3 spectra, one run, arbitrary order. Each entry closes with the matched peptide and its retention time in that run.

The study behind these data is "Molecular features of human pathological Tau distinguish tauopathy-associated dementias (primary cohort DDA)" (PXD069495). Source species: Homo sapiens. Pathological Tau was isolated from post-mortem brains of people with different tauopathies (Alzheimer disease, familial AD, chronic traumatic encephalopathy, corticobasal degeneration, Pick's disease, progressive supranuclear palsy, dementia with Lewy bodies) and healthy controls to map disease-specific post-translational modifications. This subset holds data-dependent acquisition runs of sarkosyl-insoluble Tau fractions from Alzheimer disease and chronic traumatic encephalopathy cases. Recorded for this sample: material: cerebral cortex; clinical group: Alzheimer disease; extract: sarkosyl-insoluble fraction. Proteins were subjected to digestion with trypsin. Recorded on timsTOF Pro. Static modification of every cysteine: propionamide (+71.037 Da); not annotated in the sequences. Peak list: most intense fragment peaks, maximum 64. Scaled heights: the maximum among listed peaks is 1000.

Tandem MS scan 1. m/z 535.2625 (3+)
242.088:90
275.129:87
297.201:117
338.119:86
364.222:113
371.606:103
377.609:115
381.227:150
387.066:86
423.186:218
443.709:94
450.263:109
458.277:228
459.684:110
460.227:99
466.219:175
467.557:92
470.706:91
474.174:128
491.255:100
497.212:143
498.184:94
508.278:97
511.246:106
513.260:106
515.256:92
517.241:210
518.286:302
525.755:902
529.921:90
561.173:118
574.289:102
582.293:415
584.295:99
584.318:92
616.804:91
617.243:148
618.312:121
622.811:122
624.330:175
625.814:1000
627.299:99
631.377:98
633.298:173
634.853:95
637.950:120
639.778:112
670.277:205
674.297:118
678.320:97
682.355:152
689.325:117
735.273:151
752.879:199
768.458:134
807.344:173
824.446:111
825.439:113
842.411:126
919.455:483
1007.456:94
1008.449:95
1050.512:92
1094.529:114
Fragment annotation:
381.23 y3 +HPK
518.29 y4 +H
631.38 y5 +L
919.46 y7 +NC
460.23 y7^2+
1050.51 y8 +M
525.76 y8^2+
582.29 y9^2+ +I
625.81 y10^2+ +S
682.36 y11^2+ +I
517.24 y8-NH3^2+
616.80 y10-H2O^2+
423.19 b4-H2O
Best match: (pyro)-QEISIMNCLHHPK, 99%
Eluted at 55.3 min

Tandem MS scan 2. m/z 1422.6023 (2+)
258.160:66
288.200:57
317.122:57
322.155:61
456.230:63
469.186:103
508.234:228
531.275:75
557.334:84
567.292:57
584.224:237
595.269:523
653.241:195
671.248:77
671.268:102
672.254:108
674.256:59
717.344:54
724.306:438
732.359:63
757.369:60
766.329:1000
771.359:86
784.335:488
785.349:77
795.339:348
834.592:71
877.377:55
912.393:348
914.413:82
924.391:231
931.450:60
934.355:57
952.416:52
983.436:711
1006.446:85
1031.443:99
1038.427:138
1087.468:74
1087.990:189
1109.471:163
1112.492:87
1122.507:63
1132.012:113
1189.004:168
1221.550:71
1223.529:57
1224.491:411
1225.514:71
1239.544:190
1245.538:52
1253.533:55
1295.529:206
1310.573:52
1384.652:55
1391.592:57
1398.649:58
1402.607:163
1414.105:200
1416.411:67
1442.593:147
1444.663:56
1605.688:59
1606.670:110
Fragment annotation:
322.16 y2 +M(ox)R
508.23 y3 +W
595.27 y4 +S
724.31 y5 +E
795.34 y6 +A
924.39 y7 +E
1038.43 y8 +N
1109.47 y9 +A
1224.49 y10 +D
1295.53 y11 +A
1442.59 y12 +F
1605.69 y13 +Y
1087.47 y18^2+
469.19 b4
584.22 b5 +D
671.25 b6 +S
784.34 b7 +L
912.39 b8 +Q
983.44 b9 +A
1239.54 b11 +QQ
1402.61 b12 +Y
1122.51 y19-NH3^2+
653.24 b6-H2O
766.33 b7-H2O
1221.55 b11-H2O
1414.11 p-NH3^2+
Best match: (pyro)-QDLEDSLQAQQYFADANEAESWM(ox)R, 99%
Eluted at 93.3 min

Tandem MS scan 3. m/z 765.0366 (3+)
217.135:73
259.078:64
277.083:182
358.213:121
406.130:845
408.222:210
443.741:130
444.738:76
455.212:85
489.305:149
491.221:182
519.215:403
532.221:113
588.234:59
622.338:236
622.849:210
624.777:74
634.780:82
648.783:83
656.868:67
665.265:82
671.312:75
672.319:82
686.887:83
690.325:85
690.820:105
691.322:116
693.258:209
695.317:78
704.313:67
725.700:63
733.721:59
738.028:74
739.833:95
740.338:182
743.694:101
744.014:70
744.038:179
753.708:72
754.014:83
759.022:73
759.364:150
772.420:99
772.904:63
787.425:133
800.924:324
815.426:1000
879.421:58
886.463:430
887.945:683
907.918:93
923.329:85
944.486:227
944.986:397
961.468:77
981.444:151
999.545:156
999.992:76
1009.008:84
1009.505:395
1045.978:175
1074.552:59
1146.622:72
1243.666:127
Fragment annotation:
489.31 y4
815.43 y7 +PND
408.22 y7^2+
886.46 y8 +A
443.74 y8^2+
999.55 y9 +L
1146.62 y10 +F
1243.67 y11 +P
622.34 y11^2+
772.42 y14^2+ +GDK
800.92 y15^2+ +G
887.95 y16^2+ +C
944.49 y17^2+ +I
1009.01 y18^2+ +E
277.08 b2 +M(ox)E
406.13 b3 +E
519.22 b4 +I
693.26 b5 +C
704.31 b12^2+
739.83 b13^2+ +A
358.21 y3-H2O
879.42 y16-NH3^2+
999.99 y18-H2O^2+
259.08 b2-H2O
455.21 b4-CH4SO
695.32 b12-H2O^2+
491.22 a4
665.27 a5
759.02 p-H2O^3+
759.36 p-NH3^3+
944.99 y17^2+ isotope
Best match: M(ox)EEICGGDKPFLAPNDLQTK, 99%
Eluted at 54.9 min